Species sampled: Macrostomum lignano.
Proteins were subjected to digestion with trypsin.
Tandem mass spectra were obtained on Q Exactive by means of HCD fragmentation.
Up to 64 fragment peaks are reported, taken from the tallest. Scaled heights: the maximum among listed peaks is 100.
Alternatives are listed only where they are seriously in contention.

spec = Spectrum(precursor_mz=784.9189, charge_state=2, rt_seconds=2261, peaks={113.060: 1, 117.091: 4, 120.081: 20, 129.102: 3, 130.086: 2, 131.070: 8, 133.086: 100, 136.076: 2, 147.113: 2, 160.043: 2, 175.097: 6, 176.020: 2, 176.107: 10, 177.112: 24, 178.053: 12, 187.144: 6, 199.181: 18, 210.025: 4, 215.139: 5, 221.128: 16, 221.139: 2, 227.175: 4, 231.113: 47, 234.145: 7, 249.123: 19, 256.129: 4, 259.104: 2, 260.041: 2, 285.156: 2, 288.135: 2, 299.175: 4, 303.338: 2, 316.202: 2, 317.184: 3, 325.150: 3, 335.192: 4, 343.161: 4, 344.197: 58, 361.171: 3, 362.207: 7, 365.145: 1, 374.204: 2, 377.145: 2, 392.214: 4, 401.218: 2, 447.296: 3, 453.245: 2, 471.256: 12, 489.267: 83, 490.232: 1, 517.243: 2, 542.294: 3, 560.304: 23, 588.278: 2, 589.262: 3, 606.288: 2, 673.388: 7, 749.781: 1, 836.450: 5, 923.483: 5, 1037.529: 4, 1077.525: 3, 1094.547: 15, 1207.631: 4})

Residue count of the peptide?
15 residues in total.

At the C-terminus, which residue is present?
K (lysine).

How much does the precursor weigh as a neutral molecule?
(m/z − 1.00728) × 2 = 1567.823 Da.

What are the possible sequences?
FTLIGNSYLAPGTSK (confident, 99%)

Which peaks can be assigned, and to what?
120.081	imm(F)
129.102	y1-H2O
130.086	y1-NH3
136.076	imm(Y)
147.113	y1
187.144	int. TL-CO
199.181	int. LI-CO
215.139	int. TL
221.128	a2
227.175	int. LI
231.113	b2-H2O
234.145	y2
249.123	b2
256.129	int. PGT
259.104	int. GNS
285.156	int. IGN
317.184	y3-H2O
335.192	y3
343.161	int. PGTS
344.197	b3-H2O
362.207	b3
365.145	int. NSY
374.204	y4-H2O
392.214	y4
471.256	y5-H2O
489.267	y5
542.294	y6-H2O
560.304	y6
673.388	y7
836.450	y8
923.483	y9
1037.529	y10
1077.525	y11-NH3
1094.547	y11
1207.631	y12

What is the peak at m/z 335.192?
The ion y3 accounts for m/z 335.192: the last 3 residues (TSK), charge 1+.

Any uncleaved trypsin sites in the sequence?
There are none.

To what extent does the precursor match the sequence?
The expected m/z is 784.9196, making the error -0.9 ppm.

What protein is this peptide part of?
VWFD domain-containing protein (BOX15_Mlig026472g1, A0A267H9D8), residues 246 to 260 (shared; other genes: 2).